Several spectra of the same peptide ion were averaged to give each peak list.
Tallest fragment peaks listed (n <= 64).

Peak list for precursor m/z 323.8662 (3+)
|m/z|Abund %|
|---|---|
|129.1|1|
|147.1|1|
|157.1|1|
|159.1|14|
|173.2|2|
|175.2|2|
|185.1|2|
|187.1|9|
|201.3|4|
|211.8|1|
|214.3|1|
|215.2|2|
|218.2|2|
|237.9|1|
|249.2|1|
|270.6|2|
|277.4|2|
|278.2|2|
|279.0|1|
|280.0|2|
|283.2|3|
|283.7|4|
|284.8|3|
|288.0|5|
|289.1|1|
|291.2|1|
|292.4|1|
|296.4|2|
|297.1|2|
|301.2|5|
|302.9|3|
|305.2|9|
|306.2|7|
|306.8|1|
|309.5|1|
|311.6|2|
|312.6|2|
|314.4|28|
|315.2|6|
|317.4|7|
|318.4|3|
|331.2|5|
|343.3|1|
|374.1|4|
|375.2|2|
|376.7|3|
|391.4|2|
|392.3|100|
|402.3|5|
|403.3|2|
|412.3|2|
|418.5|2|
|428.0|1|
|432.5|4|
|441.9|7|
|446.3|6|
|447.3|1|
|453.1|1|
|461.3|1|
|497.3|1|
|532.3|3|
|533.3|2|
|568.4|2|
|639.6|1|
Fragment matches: {"y2 +AK": 218.2, "y3 +L": 331.2, "y4 +A": 402.3, "y7²⁺ +PGA": 314.4, "y8²⁺ +R": 392.3, "y9²⁺ +V": 441.9, "b2 +SV": 187.1, "b6": 568.4, "b8²⁺ +AL": 376.7, "y7-H2O²⁺": 305.2, "a2": 159.1}
First choice: SVRPGAALAK
Confidence in the match: 0.99
Not ruled out: n/a
Elemental formula: C42H76N14O12; Taxon: Schizosaccharomyces pombe; Order not fixed by the main ion series: P4-A6, A9-K10

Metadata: The origin of the sample is Schizosaccharomyces pombe. Fragmentation was done with CID. Expect fragment mass errors of up to 0.5 m/z.